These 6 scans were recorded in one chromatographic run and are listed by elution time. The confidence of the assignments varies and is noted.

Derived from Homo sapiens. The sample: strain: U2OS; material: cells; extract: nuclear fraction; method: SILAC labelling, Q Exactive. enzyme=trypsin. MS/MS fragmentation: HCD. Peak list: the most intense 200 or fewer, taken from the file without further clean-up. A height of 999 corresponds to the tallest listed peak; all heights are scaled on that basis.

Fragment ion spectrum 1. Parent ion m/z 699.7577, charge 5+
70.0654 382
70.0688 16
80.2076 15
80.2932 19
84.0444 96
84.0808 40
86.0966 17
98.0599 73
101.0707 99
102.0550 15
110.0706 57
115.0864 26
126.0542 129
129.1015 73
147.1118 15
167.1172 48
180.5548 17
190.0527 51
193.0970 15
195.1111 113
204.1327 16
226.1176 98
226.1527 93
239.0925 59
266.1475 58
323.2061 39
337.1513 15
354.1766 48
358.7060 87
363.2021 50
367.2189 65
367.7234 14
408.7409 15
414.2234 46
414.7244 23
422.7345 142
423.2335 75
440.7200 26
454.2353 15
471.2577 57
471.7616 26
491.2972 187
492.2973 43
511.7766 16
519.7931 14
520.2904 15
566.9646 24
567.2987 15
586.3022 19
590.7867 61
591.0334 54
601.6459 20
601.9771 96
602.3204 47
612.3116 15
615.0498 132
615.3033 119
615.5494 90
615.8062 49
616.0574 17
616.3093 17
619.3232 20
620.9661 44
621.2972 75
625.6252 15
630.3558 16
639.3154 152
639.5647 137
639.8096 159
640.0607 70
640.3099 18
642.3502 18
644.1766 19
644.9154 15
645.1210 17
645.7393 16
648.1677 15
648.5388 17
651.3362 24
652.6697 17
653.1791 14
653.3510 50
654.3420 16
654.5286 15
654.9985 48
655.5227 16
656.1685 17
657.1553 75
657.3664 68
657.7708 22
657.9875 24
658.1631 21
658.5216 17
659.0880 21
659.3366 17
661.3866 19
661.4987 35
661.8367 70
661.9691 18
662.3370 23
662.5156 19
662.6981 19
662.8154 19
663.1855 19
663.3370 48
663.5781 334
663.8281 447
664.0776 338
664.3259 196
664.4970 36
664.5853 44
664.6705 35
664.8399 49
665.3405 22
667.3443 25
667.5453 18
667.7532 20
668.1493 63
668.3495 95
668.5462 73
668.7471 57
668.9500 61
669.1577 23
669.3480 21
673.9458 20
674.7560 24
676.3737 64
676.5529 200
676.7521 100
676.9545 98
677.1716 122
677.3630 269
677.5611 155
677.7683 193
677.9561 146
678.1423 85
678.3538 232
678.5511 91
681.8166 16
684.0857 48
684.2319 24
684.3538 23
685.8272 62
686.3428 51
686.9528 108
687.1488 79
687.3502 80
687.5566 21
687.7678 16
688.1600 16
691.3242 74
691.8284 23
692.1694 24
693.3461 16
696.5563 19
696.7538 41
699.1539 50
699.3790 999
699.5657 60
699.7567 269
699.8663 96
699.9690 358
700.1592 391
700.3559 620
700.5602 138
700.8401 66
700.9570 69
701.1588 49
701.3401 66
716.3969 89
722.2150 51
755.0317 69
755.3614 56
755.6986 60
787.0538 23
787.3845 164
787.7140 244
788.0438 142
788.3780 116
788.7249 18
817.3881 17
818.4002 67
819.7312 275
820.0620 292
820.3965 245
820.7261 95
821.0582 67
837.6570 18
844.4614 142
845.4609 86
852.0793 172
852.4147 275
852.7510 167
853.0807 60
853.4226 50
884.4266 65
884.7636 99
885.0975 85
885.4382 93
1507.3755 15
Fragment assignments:
70.0654	imm. P
84.0444	imm. Q-NH3
84.0808	imm. K-NH3
101.0707	imm. Q
110.0706	imm. H
129.1015	y1-H2O
147.1118	y1
204.1327	y2
226.1527	b2
266.1475	internal-PPA
323.2061	b3
354.1766	internal-PQQ
358.7060	b7++
363.2021	internal-PPPA
414.2234	b8-NH3++
414.7244	b8-NH3++ M+1
422.7345	b8++
423.2335	b8++ M+1
440.7200	y8++
471.2577	b9++
471.7616	b9++ M+1
491.2972	b5
492.2973	b5 M+1
519.7931	b10++
520.2904	b10++ M+1
620.9661	y16+++
621.2972	y16+++ M+1
685.8272	y12++
699.7567	p^5
716.3969	b7
755.0317	y20+++
755.3614	y20+++ M+1
755.6986	y20+++ M+2
787.3845	y21+++
787.7140	y21+++ M+1
788.0438	y21+++ M+2
788.3780	y21+++ M+3
818.4002	y14++
819.7312	y22+++
820.0620	y22+++ M+1
820.3965	y22+++ M+2
820.7261	y22+++ M+3
844.4614	b8
845.4609	b8 M+1
852.0793	y23+++
852.4147	y23+++ M+1
852.7510	y23+++ M+2
853.0807	y23+++ M+3
884.4266	y24+++
884.7636	y24+++ M+1
885.0975	y24+++ M+2
885.4382	y24+++ M+3
Interpretation: KPPPAPQQPPPPPAPHPQQHPQQHPQN[Deamidated]QAHGK
Confidence in the match: 25%
Close rivals: KPPPAPQQPPPPPAPHPQQHPQQHPQNQ[Deamidated]AHGK [20%]; KPPPAPQQPPPPPAPHPQQHPQQHPQ[Deamidated]NQAHGK [15%]; KPPPAPQQPPPPPAPHPQQHPQ[Deamidated]QHPQNQAHGK [10%]

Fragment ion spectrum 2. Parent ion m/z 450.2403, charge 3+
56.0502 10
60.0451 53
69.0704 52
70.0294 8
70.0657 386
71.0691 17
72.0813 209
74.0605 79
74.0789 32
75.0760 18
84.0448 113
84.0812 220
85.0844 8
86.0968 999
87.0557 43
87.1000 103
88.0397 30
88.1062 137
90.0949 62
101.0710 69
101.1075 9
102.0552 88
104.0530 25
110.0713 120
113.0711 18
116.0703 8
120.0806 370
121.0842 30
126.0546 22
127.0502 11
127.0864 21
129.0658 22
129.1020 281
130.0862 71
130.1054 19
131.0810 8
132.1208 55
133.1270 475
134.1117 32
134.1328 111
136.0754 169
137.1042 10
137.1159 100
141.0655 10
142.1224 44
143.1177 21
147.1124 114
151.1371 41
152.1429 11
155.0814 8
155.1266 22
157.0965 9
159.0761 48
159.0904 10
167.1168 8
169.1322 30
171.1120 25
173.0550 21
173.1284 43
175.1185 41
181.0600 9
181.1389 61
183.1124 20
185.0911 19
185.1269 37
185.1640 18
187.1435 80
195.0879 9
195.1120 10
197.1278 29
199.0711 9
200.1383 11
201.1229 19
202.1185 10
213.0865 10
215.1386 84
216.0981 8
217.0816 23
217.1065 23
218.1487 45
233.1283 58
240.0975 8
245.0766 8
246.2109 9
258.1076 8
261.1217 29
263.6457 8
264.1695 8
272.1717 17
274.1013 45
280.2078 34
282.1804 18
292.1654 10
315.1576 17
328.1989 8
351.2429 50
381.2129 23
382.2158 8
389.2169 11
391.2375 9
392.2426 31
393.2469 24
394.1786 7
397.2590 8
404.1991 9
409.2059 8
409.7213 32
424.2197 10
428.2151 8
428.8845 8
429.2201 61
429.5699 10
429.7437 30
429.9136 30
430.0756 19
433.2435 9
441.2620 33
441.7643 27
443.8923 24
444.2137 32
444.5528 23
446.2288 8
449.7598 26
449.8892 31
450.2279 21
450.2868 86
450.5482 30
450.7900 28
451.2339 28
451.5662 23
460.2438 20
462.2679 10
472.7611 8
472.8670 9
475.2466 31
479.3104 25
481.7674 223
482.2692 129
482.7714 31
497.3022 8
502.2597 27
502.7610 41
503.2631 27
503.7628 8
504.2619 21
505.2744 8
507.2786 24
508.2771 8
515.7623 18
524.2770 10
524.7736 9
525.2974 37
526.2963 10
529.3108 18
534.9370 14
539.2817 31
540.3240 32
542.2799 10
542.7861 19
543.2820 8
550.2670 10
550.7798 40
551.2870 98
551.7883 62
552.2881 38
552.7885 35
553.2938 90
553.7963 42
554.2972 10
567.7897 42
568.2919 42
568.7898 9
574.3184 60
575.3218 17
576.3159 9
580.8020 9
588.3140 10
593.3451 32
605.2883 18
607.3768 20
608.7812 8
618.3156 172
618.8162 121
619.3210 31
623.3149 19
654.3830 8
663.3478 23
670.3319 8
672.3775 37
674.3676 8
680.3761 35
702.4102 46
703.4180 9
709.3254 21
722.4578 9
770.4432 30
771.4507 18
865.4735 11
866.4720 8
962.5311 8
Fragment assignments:
70.0657	imm. P
71.0691	imm. P M+1
72.0813	imm. V
74.0605	y1++
84.0448	imm. Q-NH3
84.0812	imm. K-NH3
85.0844	imm. K-NH3 M+1
86.0968	imm. L/I
87.1000	imm. L/I M+1
88.0397	imm. D
101.0710	imm. Q
101.1075	imm. K
129.1020	y1-H2O
130.0862	y1-NH3
130.1054	y1-H2O M+1
131.0810	internal-TG-CO
136.0754	imm. Y
141.0655	internal-TG-H2O
147.1124	y1
159.0761	internal-TG
173.0550	internal-GD
185.0911	internal-DP-CO
187.1435	a2
197.1278	b2-H2O
200.1383	y2-H2O
201.1229	y2-NH3
213.0865	internal-DP
215.1386	b2
218.1487	y2
233.1283	internal-PY-CO
258.1076	internal-Q[Deamidated]Q
261.1217	internal-PY
264.1695	internal-YK-CO
274.1013	internal-TGD
292.1654	internal-YK
328.1989	y3-H2O
389.2169	internal-PYK
428.2151	internal-VQ[Deamidated]QA
429.2201	b8-NH3++
433.2435	y7++
475.2466	y4
481.7674	y8++
482.2692	y8++ M+1
482.7714	y8++ M+2
502.2597	b9++
539.2817	y9++
567.7897	y10++
568.2919	y10++ M+1
568.7898	y10++ M+2
574.3184	y5
575.3218	y5 M+1
618.3156	y11++
618.8162	y11++ M+1
619.3210	y11++ M+2
702.4102	y6
703.4180	y6 M+1
865.4735	y7
866.4720	y7 M+1
962.5311	y8
Interpretation: ITGDPYKVQ[Deamidated]QAK
Confidence in the match: 70%
Close rivals: ITGDPYKVQQ[Deamidated]AK [30%]

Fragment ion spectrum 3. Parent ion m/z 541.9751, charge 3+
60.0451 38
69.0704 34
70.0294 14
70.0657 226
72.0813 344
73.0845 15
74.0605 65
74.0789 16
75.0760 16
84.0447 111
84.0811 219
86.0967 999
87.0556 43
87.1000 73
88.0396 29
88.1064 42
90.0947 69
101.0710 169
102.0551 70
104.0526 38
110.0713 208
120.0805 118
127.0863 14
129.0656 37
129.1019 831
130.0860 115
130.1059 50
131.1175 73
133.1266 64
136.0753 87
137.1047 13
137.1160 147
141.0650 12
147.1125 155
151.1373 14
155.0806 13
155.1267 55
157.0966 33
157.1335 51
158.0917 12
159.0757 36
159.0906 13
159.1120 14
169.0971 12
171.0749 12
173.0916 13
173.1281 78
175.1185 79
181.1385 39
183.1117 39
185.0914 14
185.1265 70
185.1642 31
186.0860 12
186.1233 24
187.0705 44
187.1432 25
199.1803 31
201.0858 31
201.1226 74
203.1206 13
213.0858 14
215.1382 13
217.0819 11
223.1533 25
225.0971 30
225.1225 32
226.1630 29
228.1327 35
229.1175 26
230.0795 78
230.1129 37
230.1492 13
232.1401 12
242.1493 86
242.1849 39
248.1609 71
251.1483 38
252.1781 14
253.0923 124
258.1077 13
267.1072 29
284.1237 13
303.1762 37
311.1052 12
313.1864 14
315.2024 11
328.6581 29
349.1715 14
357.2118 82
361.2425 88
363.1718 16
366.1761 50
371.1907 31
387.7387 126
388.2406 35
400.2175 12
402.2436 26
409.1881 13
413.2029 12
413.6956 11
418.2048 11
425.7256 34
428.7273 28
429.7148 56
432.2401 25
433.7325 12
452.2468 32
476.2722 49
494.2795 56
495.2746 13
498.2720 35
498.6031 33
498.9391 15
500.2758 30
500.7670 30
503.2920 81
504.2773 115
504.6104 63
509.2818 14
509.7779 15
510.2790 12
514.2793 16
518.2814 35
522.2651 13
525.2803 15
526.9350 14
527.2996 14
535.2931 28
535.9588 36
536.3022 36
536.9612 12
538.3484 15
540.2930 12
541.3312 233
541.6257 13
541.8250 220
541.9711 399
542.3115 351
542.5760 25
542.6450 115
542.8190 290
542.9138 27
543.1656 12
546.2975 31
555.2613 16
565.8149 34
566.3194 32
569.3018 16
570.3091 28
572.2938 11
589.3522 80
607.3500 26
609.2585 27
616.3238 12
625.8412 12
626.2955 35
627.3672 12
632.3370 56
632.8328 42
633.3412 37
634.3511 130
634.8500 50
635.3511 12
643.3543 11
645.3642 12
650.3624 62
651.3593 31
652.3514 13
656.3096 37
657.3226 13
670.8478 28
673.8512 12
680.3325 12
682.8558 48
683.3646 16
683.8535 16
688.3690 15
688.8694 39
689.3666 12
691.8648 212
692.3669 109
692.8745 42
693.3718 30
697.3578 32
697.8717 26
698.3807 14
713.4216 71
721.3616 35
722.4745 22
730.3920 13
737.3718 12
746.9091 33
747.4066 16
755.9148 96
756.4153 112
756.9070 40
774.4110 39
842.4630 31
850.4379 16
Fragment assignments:
74.0605	y1++
84.0447	imm. Q-NH3
84.0811	imm. K-NH3
86.0967	imm. L/I
87.1000	imm. L/I M+1
88.0396	imm. D
101.0710	imm. Q
110.0713	imm. H
129.1019	y1-H2O
130.0860	y1-NH3
130.1059	y1-H2O M+1
147.1125	y1
230.1492	y2-H2O
242.1849	b2
248.1609	y2
357.2118	b3
361.2425	y3
366.1761	internal-DHI
387.7387	y7++
388.2406	y7++ M+1
425.7256	b7++
476.2722	y4
494.2795	b4
500.2758	y9-H2O++
500.7670	y9-NH3++
504.2773	y13+++
504.6104	y13+++ M+1
509.2818	y9++
509.7779	b9-NH3++
510.2790	b9-NH3++ M+1
518.2814	b9++
535.9588	p-H2O+++
536.3022	p-NH3+++
541.9711	p+++
565.8149	y10++
566.3194	y10++ M+1
589.3522	y5
607.3500	b5
625.8412	y11-NH3++
632.3370	b11++
632.8328	b11++ M+1
634.3511	y11++
634.8500	y11++ M+1
635.3511	y11++ M+2
682.8558	y12-H2O++
688.8694	b12++
689.3666	b12++ M+1
691.8648	y12++
692.3669	y12++ M+1
692.8745	y12++ M+2
693.3718	y12++ M+3
730.3920	b13-H2O++
746.9091	y13-H2O++
747.4066	y13-H2O++ M+1
755.9148	y13++
756.4153	y13++ M+1
850.4379	b7
Interpretation: IKDHIQN[Deamidated]GKLDLTK
Confidence in the match: 90%
Close rivals: IKDHIQ[Deamidated]NGKLDLTK [10%]

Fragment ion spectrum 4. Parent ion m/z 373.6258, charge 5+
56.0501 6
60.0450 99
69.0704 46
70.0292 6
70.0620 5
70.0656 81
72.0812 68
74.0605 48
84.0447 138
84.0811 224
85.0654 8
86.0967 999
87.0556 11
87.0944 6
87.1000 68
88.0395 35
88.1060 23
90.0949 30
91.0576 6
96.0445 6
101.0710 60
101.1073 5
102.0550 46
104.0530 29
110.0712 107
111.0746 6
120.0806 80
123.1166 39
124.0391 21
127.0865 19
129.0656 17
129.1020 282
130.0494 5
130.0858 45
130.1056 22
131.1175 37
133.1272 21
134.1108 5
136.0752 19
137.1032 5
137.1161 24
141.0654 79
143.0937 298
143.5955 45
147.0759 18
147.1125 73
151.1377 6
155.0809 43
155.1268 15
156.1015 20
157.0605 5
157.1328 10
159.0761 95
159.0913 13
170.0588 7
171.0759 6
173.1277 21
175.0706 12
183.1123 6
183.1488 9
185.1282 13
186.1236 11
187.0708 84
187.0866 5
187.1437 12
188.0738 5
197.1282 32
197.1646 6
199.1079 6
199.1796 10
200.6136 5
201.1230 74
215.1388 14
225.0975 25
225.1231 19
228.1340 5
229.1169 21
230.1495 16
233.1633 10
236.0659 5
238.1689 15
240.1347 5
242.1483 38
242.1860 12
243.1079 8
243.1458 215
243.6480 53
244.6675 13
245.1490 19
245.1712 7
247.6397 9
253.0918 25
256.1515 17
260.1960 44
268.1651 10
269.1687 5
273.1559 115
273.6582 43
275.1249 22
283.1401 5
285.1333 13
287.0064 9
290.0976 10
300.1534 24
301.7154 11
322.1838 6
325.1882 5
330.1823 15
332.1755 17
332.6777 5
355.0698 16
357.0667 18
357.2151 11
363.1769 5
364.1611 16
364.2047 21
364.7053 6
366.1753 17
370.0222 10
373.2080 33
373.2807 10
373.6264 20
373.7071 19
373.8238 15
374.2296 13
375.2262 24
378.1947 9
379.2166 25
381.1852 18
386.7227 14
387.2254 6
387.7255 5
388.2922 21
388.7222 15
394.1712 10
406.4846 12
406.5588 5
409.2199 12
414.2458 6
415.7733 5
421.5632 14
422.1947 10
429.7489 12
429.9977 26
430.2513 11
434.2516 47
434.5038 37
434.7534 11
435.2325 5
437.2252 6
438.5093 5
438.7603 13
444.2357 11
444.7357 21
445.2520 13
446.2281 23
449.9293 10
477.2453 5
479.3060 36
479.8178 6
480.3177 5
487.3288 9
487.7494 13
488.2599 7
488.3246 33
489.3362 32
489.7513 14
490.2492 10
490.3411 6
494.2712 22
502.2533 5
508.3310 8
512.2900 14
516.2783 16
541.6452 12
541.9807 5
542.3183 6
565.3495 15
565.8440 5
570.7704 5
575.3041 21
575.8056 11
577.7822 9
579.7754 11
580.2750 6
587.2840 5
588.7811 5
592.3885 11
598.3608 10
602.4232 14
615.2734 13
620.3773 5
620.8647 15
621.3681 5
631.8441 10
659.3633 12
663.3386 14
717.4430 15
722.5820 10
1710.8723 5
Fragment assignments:
74.0605	y1++
84.0447	imm. Q-NH3
84.0811	imm. K-NH3
86.0967	imm. L/I
87.0556	imm. N
87.1000	imm. L/I M+1
88.0395	imm. D
101.0710	imm. Q
101.1073	imm. K
110.0712	imm. H
111.0746	imm. H M+1
129.1020	y1-H2O
130.0858	y1-NH3
130.1056	y1-H2O M+1
147.1125	y1
242.1860	b2
247.6397	b4++
260.1960	y2
301.7154	y5++
357.2151	b3
366.1753	internal-DHI
370.0222	p-H2O^5
373.6264	p^5
373.8238	p^5 M+1
381.1852	internal-KDH
388.2922	y3
415.7733	y7++
421.5632	b11+++
444.7357	b8-H2O++
477.2453	b4-NH3
479.8178	y8++
480.3177	y8++ M+1
489.3362	y4
490.3411	y4 M+1
494.2712	b4
508.3310	y9++
541.6452	y14+++
541.9807	y14+++ M+1
542.3183	y14+++ M+2
565.3495	y10++
602.4232	y5
620.3773	y11-H2O++
620.8647	y11-NH3++
621.3681	y11-NH3++ M+1
631.8441	b11++
717.4430	y6
Interpretation: IKDHIQNGKLDLTKLK
Confidence in the match: 99%
Close rivals: none

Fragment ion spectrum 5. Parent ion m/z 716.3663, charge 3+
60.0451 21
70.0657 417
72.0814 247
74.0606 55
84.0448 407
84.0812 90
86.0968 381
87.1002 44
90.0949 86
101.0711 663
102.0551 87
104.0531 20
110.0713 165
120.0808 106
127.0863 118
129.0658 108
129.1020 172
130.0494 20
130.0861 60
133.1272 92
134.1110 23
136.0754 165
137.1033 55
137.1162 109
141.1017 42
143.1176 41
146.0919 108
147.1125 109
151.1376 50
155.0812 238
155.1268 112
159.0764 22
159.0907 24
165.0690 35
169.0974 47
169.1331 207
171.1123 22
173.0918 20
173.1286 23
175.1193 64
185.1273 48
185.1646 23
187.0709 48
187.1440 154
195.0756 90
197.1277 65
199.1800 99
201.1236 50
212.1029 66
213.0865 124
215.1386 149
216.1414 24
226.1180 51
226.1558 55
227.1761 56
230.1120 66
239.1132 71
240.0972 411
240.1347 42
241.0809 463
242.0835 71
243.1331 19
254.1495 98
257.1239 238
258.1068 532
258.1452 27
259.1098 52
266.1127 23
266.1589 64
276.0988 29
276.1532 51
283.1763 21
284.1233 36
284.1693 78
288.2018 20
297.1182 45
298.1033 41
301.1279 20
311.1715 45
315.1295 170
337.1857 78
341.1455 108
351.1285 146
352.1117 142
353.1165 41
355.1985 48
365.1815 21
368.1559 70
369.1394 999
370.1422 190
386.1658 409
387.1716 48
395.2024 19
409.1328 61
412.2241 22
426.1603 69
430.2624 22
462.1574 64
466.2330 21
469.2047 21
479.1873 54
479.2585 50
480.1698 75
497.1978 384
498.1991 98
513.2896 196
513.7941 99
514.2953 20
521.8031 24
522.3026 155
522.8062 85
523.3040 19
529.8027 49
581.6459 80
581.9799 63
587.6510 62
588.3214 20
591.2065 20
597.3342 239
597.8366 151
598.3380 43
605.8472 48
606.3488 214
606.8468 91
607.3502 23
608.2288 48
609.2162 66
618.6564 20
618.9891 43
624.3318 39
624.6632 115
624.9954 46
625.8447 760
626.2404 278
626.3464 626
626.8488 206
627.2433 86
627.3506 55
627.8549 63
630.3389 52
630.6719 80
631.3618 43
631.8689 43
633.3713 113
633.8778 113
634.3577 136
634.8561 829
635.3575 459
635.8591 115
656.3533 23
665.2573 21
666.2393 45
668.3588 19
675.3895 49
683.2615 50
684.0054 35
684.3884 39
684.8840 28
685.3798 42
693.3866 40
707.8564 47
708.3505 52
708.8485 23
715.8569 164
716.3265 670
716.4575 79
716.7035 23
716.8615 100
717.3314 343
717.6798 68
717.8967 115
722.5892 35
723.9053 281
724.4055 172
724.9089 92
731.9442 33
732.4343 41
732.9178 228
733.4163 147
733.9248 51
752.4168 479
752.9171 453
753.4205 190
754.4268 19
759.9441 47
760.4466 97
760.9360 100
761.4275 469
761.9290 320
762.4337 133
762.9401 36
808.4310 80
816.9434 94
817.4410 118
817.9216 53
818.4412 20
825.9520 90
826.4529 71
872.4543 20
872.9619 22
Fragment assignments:
60.0451	imm. S
70.0657	imm. P
72.0814	imm. V
74.0606	y1++
84.0448	imm. E-H2O
84.0812	imm. K-NH3
86.0968	imm. L/I
87.1002	imm. L/I M+1
101.0711	a1
102.0551	imm. E
127.0863	internal-GP-CO
129.1020	y1-H2O
130.0861	y1-NH3
141.1017	internal-PA-CO
147.1125	y1
155.0812	internal-GP
159.0764	internal-EG-CO
169.0974	internal-PA
169.1331	internal-PV-CO
185.1273	internal-AL
187.0709	internal-EG
197.1277	internal-PV
226.1180	internal-GPA
230.1120	a2
240.0972	b2-H2O
241.0809	b2-NH3
242.0835	b2-NH3 M+1
254.1495	internal-GPV
257.1239	internal-QQ
258.1068	b2
258.1452	y2-H2O
259.1098	b2 M+1
266.1127	internal-EGP-H2O
276.1532	y2
284.1233	internal-EGP
297.1182	internal-QEG-H2O
311.1715	internal-GPVG
315.1295	internal-QEG
368.1559	b3-H2O
369.1394	b3-NH3
370.1422	b3-NH3 M+1
386.1658	b3
387.1716	b3 M+1
497.1978	b4-NH3
498.1991	b4-NH3 M+1
513.2896	y9++
513.7941	y9++ M+1
514.2953	y9++ M+2
587.6510	y17+++
597.3342	y11++
597.8366	y11++ M+1
598.3380	y11++ M+2
625.8447	y12++
626.2404	b5-NH3
626.3464	y12++ M+1
626.8488	y12++ M+2
627.2433	b5-NH3 M+1
627.3506	y12++ M+3
668.3588	y6-NH3
683.2615	b6-NH3
685.3798	y6
723.9053	y14++
724.4055	y14++ M+1
724.9089	y14++ M+2
752.4168	y15++
752.9171	y15++ M+1
753.4205	y15++ M+2
808.4310	y16-NH3++
816.9434	y16++
817.4410	y16++ M+1
872.4543	y17-NH3++
872.9619	y17-NH3++ M+1
Interpretation: QEQQEGPVGPAPSRPALQEK with an M+1 precursor
Confidence in the match: 85%
Close rivals: none

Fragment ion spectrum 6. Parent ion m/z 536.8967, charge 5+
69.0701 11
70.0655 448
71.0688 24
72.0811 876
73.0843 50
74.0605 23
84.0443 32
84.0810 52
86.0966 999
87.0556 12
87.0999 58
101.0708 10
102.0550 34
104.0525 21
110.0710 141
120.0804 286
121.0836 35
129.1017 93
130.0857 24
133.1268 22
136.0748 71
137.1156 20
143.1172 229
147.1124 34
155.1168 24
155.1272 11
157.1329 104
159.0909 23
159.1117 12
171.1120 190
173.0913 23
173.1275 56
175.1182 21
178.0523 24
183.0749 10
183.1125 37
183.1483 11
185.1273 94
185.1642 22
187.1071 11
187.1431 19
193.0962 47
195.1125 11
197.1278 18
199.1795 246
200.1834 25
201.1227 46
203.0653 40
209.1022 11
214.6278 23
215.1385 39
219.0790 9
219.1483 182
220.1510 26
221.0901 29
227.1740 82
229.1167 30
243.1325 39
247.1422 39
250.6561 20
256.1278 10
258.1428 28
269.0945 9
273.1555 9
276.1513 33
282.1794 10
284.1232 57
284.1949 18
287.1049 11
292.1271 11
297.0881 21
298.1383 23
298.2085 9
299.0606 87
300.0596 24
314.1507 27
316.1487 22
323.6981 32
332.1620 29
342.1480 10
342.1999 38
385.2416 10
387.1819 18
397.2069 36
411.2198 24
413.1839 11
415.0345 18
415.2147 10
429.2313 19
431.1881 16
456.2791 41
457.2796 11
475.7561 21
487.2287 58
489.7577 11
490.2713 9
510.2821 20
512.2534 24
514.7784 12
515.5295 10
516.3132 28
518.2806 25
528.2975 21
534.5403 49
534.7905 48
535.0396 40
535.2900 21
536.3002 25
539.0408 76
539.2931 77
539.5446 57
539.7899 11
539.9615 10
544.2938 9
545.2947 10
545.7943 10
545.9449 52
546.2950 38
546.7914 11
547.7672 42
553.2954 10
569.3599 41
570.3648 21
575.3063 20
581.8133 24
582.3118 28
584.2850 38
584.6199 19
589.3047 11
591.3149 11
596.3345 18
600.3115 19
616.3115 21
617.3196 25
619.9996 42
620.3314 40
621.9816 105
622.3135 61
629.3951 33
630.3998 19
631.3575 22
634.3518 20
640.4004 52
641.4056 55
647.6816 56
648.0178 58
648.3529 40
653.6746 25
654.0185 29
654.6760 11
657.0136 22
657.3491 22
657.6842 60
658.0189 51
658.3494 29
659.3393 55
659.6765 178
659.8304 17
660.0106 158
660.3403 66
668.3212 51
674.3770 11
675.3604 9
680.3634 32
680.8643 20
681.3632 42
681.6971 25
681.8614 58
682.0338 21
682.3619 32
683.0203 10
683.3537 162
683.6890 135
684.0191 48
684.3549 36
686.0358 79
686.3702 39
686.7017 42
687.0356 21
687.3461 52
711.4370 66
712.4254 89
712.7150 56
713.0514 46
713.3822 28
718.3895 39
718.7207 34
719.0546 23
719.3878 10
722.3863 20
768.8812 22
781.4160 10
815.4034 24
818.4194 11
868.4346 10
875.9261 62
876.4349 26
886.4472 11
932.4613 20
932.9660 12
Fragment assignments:
70.0655	imm. P
71.0688	imm. P M+1
72.0811	imm. V
73.0843	imm. V M+1
74.0605	y1++
84.0443	imm. E-H2O
84.0810	imm. K-NH3
86.0966	imm. L/I
87.0999	imm. L/I M+1
101.0708	imm. Q
102.0550	imm. E
110.0710	imm. H
120.0804	imm. F
121.0836	imm. F M+1
129.1017	y1-H2O
130.0857	y1-NH3
147.1124	y1
157.1329	internal-AI-CO
159.1117	internal-SV-CO
173.0913	internal-TA
173.1275	internal-IS-CO
183.1125	internal-IS-H2O
185.1273	internal-AI
187.1071	internal-SV
195.1125	internal-PP
197.1278	internal-VP
199.1795	a2
200.1834	a2 M+1
201.1227	internal-IS
203.0653	internal-DS
215.1385	internal-IE-CO
227.1740	b2
229.1167	internal-LD
243.1325	internal-IE
258.1428	y2-H2O
276.1513	y2
298.1383	internal-LDS-H2O
316.1487	internal-LDS
342.1999	b3
387.1819	y3-H2O
411.2198	b4-H2O
415.2147	internal-LDSV
429.2313	b4
510.2821	b5-H2O
514.7784	y9-H2O++
518.2806	y4
528.2975	b5
596.3345	y15+++
619.9996	y16+++
620.3314	y16+++ M+1
631.3575	y5
653.6746	y17+++
686.0358	y18+++
686.3702	y18+++ M+1
686.7017	y18+++ M+2
687.0356	y18+++ M+3
718.3895	y19+++
718.7207	y19+++ M+1
719.0546	y19+++ M+2
719.3878	y19+++ M+3
Interpretation: LLDSVPPTAISHFKQSAEKLIEEK
Confidence in the match: 90%
Close rivals: none